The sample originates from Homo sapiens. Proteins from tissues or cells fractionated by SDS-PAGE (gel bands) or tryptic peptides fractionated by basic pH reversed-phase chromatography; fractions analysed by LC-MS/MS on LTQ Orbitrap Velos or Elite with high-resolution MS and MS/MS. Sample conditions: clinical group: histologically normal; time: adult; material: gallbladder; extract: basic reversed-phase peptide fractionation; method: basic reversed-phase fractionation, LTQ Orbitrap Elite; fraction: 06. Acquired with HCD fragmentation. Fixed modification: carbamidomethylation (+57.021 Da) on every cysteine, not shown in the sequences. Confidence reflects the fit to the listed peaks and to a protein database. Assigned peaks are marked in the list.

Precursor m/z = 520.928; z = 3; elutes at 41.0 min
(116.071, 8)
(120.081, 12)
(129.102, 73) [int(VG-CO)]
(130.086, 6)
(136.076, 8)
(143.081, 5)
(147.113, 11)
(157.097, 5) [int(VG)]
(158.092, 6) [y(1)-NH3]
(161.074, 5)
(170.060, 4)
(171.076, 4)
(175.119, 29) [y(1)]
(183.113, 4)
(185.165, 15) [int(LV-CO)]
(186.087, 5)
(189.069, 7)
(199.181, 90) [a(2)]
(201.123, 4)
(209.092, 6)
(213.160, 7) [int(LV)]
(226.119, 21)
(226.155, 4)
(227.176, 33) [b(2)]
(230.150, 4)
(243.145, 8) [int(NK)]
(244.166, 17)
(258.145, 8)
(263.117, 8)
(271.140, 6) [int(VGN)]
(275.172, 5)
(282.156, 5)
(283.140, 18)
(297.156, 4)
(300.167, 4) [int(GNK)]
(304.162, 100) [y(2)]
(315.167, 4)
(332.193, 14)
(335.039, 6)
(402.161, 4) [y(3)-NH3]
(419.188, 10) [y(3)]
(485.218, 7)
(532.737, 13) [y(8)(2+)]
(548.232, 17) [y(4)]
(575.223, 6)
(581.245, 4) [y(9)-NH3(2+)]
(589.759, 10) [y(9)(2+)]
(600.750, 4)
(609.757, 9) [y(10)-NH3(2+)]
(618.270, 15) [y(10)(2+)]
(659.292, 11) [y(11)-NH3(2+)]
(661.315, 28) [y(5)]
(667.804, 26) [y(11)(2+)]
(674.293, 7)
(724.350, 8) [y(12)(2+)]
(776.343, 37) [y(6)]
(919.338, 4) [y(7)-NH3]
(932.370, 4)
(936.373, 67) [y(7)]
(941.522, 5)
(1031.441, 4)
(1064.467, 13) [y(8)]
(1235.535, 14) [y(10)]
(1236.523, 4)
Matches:
  ILVGNKCDLEDER - 99%
Modified residues: only the fixed ones
Formula: C64H109N19O24S
Backbone bonds with an ion: 12 of 12
Neutral mass: 1559.762 Da